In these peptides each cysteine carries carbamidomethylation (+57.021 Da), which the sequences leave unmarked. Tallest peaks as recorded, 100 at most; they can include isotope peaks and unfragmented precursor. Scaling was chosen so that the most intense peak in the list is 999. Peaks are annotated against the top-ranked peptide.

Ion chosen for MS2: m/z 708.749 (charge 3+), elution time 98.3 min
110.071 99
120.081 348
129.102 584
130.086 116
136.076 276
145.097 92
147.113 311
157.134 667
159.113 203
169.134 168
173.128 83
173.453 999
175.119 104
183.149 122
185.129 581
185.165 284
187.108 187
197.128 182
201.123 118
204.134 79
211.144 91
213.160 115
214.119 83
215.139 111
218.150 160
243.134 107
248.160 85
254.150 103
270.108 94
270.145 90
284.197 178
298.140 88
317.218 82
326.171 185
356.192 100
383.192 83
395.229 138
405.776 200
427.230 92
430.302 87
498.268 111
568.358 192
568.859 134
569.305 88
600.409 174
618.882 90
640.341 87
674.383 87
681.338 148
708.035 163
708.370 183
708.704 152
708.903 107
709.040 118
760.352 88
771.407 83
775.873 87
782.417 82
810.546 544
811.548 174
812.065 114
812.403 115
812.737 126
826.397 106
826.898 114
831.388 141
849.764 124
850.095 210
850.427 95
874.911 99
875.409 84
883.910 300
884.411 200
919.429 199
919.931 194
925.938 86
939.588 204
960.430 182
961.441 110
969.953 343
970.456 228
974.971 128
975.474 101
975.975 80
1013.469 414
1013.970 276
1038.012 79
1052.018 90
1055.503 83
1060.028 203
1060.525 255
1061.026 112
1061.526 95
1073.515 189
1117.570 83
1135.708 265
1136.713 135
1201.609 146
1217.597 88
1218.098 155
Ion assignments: 147.113 -> y1; 204.134 -> y2; 317.218 -> y3; 159.113 -> y3²⁺; 430.302 -> y4; 600.409 -> y6; 810.546 -> y8; 405.776 -> y8²⁺; 939.588 -> y9; 1135.708 -> y11; 568.358 -> y11²⁺; 618.882 -> y12²⁺; 129.102 -> y1-H2O; 130.086 -> y1-NH3; 187.108 -> y2-NH3; 254.150 -> b3-H2O; 383.192 -> b4-H2O; 771.407 -> b7-H2O; 284.197 -> internal-LGL; 326.171 -> internal-PVE; 120.081 -> imm(F); 568.859 -> y11²⁺ M+1; 811.548 -> y8 M+1; 1136.713 -> y11 M+1
Possible sequences:
1. GTLEQIFVTPVEPLGLILGK | confident, 98%
Modified residues: none; Formula: C100H166N22O28; Intensity explained: 28%; Bonds covered: 9 of 19; Protein: ABC transporter, ATP-binding subunit, PltJ-like (SMUL_1322, A0AA86AN99); Location: 203-222; Organism: Sulfurospirillum multivorans; Order taken from the database: G1-V8, P10-V11, P13-L14, G15-L16
Probable second peptide in the scan: VSTADTDAYKIEASYDFTK (3+), giving 248.160 -> y2; 395.229 -> y3; 760.352 -> y6; 831.388 -> y7; 960.430 -> y8; 1073.515 -> y9; 1201.609 -> y10

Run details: The study covers Sulfurospirillum multivorans and Sulfurospirillum cavolei NBRC 109482. Recorded for this sample: material: cells; extract: crude extract, short SDS gel cleanup. Enzyme used for proteolysis: trypsin. Setup: Orbitrap Fusion, HCD.